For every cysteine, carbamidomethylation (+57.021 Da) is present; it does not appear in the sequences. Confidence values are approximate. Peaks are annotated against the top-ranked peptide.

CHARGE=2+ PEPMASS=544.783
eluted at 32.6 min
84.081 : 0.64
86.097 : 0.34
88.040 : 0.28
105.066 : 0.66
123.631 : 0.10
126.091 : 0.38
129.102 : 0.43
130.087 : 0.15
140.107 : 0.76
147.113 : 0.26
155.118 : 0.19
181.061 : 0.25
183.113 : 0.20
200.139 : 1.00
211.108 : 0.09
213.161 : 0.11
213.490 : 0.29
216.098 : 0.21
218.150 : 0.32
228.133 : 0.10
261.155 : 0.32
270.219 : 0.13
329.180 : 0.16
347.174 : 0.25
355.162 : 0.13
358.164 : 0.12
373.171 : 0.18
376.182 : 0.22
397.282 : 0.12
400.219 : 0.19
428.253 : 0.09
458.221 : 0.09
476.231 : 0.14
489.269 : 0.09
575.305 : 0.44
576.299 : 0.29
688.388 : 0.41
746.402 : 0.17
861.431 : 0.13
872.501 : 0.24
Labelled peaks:
mz,ion
200.139,a2+
84.081,immonium K-NH3
129.102,y1-H2O+
126.091,immonium K(ac)-NH3
86.097,immonium L/I
261.155,y2+
576.299,y5+
88.040,immonium D
147.113,y1+
376.182,y3+
373.171,internal DK[+42.0106]S
746.402,y6+
130.087,y1-NH3+
861.431,y7+
355.162,internal DK[+42.0106]S-H2O
228.133,b2+
489.269,y4+
211.108,b2-NH3+
Sequence: NLDK[+42.0106]SIDNK (high)
Chemical formula: C45H77N13O18
Calculated monoisotopic mass: 1087.5510 Da
Order not shown by the fragments: N1-L2

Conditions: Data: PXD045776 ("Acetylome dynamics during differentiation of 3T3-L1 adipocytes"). The sample derives from Mus musculus. Recorded for this sample: strain: 3T3-L1; material: differentiating adipocyte cells; extract: acetyl-lysine peptide immunoaffinity enrichment. The proteins had been digested by trypsin. Instrument of acquisition: Q Exactive HF.